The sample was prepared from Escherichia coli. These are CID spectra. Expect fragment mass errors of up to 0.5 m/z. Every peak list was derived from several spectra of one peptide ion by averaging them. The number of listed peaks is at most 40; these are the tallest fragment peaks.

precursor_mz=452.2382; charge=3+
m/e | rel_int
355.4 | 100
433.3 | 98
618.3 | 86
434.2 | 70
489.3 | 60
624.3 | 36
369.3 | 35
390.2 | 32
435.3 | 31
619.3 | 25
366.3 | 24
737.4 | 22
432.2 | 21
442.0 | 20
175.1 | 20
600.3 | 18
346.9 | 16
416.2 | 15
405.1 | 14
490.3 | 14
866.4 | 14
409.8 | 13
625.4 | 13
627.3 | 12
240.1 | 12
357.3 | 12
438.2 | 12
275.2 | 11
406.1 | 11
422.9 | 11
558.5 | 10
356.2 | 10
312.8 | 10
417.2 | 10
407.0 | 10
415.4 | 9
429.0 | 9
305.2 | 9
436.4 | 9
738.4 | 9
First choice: E(-18.01)KPTWLEVDAGK
P(correct): 0.99
PTMs: cyclisation to pyroglutamate on E1
Calculated monoisotopic mass: 1353.6929 Da
Matched intensity: 48%
Bond coverage: 8 of 11
Source protein: Small ribosomal subunit protein uS4 (rpsD, P0A7V8)
Taxon: Escherichia coli
Residues the ladder does not order: P3-T4, A10-K12
Fragment matches: {"240.1": "b2", "275.2": "y3", "312.8": "b5²⁺", "357.3": "y7-H2O²⁺", "366.3": "y7²⁺", "369.3": "b6²⁺", "390.2": "y4", "415.4": "y11³⁺", "438.2": "b4", "489.3": "y5", "490.3": "y5 13C", "558.5": "y10²⁺", "600.3": "y6-H2O", "618.3": "y6", "619.3": "y6 13C", "624.3": "b5", "625.4": "b5 13C", "737.4": "b6", "738.4": "b6 13C", "866.4": "b7"}